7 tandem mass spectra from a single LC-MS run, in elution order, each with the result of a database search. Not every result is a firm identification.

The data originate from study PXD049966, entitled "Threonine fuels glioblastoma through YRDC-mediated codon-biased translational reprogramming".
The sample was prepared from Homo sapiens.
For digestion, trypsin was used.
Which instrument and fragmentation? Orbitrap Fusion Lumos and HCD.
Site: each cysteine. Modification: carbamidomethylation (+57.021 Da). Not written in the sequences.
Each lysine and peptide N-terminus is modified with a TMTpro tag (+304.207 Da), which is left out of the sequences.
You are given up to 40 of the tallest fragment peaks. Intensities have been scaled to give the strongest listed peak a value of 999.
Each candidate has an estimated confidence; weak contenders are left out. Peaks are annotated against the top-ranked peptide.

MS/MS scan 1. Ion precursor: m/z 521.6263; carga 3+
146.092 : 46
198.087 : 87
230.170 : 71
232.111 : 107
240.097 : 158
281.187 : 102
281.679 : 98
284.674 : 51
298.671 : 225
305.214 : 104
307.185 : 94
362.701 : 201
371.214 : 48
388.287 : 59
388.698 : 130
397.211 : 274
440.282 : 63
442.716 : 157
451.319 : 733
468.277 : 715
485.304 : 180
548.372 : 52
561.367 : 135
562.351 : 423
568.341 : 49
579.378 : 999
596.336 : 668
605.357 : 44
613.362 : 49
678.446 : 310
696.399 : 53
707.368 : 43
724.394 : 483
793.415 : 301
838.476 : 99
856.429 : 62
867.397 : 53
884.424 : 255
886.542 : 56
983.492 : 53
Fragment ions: [(451.32, "y1"), (579.38, "y2"), (678.45, "y3"), (838.48, "y4"), (468.28, "b1"), (596.34, "b2"), (724.39, "b3"), (884.42, "b4"), (983.49, "b5"), (561.37, "y2-H2O"), (562.35, "y2-NH3"), (281.68, "y2-NH3^2"), (707.37, "b3-NH3"), (867.40, "b4-NH3"), (440.28, "a1"), (568.34, "a2"), (696.40, "a3"), (856.43, "a4"), (305.21, "tag ion")]
Interpretation: YQQCVQK via the M+1 peak
P(correct): 99%
Competing matches: nothing close
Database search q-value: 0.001 | Protein match: TP53-regulated inhibitor of apoptosis 1 (TRIAP1, O43715)

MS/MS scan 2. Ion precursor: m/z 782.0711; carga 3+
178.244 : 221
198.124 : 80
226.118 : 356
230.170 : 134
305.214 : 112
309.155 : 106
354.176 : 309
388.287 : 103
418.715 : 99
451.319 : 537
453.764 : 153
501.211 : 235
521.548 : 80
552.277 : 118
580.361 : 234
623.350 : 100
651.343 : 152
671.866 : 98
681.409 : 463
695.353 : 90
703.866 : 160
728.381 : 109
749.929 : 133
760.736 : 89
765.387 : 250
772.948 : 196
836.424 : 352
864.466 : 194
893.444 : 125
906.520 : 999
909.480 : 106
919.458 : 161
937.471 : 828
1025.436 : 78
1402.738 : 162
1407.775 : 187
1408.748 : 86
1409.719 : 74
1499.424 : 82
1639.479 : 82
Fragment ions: [(451.32, "y1"), (580.36, "y2"), (681.41, "y3"), (906.52, "y5"), (453.76, "y5^2"), (703.87, "y9^2"), (552.28, "b2"), (651.34, "b3"), (765.39, "b4"), (836.42, "b5"), (937.47, "b6"), (671.87, "y9-CH4SO^2"), (695.35, "y9-NH3^2"), (919.46, "b6-H2O"), (623.35, "a3"), (909.48, "a6"), (198.12, "int. PQ-CO"), (226.12, "int. PQ"), (354.18, "int. PQQ"), (501.21, "int. PQQM[+15.9949]"), (305.21, "tag ion")]
Interpretation: CSVNATPQQM[+15.9949]PQTEK via the M+1 peak
P(correct): 98%
Competing matches: nothing close
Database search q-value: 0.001 | Protein match: Presequence protease, mitochondrial (PITRM1, Q5JRX3)

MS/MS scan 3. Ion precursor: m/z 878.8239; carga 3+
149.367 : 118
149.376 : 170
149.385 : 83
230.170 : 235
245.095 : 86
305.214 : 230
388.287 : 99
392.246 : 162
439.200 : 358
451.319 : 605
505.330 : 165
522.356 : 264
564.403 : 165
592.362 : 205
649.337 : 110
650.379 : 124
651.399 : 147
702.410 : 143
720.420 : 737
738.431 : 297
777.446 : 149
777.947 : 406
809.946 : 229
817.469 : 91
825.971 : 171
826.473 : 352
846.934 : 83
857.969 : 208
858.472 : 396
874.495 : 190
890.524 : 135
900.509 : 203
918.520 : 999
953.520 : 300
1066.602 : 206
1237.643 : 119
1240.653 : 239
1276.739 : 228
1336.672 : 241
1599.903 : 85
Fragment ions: [(451.32, "y1"), (522.36, "y2"), (651.40, "y3"), (738.43, "y4"), (953.52, "y6"), (1066.60, "y7"), (1276.74, "y9"), (857.97, "y13^2"), (392.25, "b1"), (505.33, "b2"), (592.36, "b3"), (720.42, "b4"), (817.47, "b5"), (918.52, "b6"), (825.97, "y13-CH4SO^2"), (702.41, "b4-H2O"), (900.51, "b6-H2O"), (890.52, "a6"), (245.10, "int. PM[+15.9949]"), (439.20, "int. PPPM[+15.9949]"), (649.34, "int. PPPM[+15.9949]PI"), (305.21, "tag ion"), (826.47, "y13-CH4SO^2 M+1"), (858.47, "y13^2 M+1")]
Interpretation: SLSQPTPPPM[+15.9949]PILSQSEAK via the M+2 peak
P(correct): 95%
Competing matches: nothing close
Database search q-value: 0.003 | Protein match: Microtubule-actin cross-linking factor 1, isoforms 6/7 (MACF1, O94854)

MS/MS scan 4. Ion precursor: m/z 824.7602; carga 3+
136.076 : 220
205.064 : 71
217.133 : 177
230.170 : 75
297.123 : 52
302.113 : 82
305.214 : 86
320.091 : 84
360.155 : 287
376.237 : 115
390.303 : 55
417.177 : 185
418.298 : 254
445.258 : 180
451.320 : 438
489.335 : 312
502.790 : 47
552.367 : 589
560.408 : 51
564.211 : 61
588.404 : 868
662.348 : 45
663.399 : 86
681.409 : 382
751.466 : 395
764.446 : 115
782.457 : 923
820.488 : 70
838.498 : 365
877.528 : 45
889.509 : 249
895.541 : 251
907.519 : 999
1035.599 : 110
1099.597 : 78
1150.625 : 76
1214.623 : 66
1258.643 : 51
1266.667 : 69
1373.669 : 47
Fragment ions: [(451.32, "y1"), (552.37, "y2"), (681.41, "y3"), (782.46, "y4"), (895.54, "y5"), (1099.60, "y7"), (1214.62, "y8"), (418.30, "b1"), (489.34, "b2"), (588.40, "b3"), (751.47, "b4"), (838.50, "b5"), (1258.64, "b8"), (1373.67, "b9"), (663.40, "y3-H2O"), (764.45, "y4-H2O"), (877.53, "y5-H2O"), (1035.60, "y7-CH4SO"), (1150.63, "y8-CH4SO"), (820.49, "b5-H2O"), (390.30, "a1"), (560.41, "a3"), (205.06, "int. GM[+15.9949]"), (320.09, "int. DGM[+15.9949]"), (136.08, "Y immonium"), (305.21, "tag ion")]
Interpretation: IAVYSCP[+15.9949]FDGM[+15.9949]ITETK
P(correct): 75%
Competing matches: none of these (25%)

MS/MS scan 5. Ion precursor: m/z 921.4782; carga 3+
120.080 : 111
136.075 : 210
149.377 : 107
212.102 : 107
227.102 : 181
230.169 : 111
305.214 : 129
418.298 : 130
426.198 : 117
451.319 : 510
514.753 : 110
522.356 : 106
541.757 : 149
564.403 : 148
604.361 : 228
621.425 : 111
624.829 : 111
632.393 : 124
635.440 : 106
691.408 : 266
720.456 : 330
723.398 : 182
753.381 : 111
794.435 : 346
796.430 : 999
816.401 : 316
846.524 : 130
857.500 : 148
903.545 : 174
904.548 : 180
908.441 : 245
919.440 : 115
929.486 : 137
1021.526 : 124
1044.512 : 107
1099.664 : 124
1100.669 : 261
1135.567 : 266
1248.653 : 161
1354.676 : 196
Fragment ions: [(796.43, "y8"), (908.44, "b5"), (1021.53, "b6"), (1135.57, "b7"), (1248.65, "b8"), (305.21, "tag ion")]
Interpretation: NWSTDLNIQEIM[+15.9949]TVPPPSVSGR via the M+1 peak
P(correct): 60%
Competing matches: none of these (40%)

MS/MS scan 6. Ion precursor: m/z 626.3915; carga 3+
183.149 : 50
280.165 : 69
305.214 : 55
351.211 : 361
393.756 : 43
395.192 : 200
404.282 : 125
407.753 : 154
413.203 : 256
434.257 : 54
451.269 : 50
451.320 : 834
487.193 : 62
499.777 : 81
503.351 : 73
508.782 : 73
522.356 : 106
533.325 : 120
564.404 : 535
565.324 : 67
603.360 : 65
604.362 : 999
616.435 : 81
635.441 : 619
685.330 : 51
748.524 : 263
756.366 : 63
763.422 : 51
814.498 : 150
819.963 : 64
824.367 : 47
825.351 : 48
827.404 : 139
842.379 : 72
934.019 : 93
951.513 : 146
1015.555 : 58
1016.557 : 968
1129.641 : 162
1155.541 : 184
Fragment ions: [(451.32, "y1"), (564.40, "y2"), (635.44, "y3"), (748.52, "y4"), (434.26, "b1"), (533.33, "b2"), (604.36, "b3"), (814.50, "b5"), (1016.56, "b7"), (1129.64, "b8"), (413.20, "int. PISD"), (305.21, "tag ion")]
Interpretation: EVAPISDIIAIK
P(correct): 99%
Competing matches: nothing close
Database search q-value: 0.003 | Protein match: Electron transfer flavoprotein subunit alpha, mitochondrial (ETFA, P13804)

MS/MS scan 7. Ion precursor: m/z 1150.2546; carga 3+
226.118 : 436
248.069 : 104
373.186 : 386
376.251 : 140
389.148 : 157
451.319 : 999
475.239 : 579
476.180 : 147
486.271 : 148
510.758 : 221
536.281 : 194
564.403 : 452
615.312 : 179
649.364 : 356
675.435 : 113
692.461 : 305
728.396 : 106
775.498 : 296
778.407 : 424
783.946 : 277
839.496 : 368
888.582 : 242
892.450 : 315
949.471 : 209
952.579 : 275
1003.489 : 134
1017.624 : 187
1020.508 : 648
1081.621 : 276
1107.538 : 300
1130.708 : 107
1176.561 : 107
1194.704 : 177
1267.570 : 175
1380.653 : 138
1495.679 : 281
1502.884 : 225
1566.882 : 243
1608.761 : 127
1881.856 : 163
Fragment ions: [(451.32, "y1"), (564.40, "y2"), (692.46, "y3"), (839.50, "y4"), (952.58, "y5"), (1081.62, "y6"), (1194.70, "y7"), (1566.88, "y10"), (783.95, "y10^2"), (376.25, "b1"), (536.28, "b2"), (649.36, "b3"), (778.41, "b4"), (892.45, "b5"), (949.47, "b6"), (1020.51, "b7"), (1107.54, "b8"), (1267.57, "b9"), (1380.65, "b10"), (1495.68, "b11"), (1608.76, "b12"), (1881.86, "b15"), (675.44, "y3-NH3"), (775.50, "y4-CH4SO"), (888.58, "y5-CH4SO"), (1017.62, "y6-CH4SO"), (1130.71, "y7-CH4SO"), (1502.88, "y10-CH4SO"), (1003.49, "b7-NH3"), (226.12, "int. PQ"), (248.07, "int. SC"), (373.19, "int. PQF"), (389.15, "int. CID"), (476.18, "int. SCID"), (486.27, "int. PQFL"), (615.31, "int. PQFLE"), (728.40, "int. PQFLEL")]
Interpretation: ACIENGASCIDISGEPQFLELM[+15.9949]QLK via the M+1 peak
P(correct): 99%
Competing matches: nothing close
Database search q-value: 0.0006 | Protein match: Saccharopine dehydrogenase-like oxidoreductase (SCCPDH, Q8NBX0)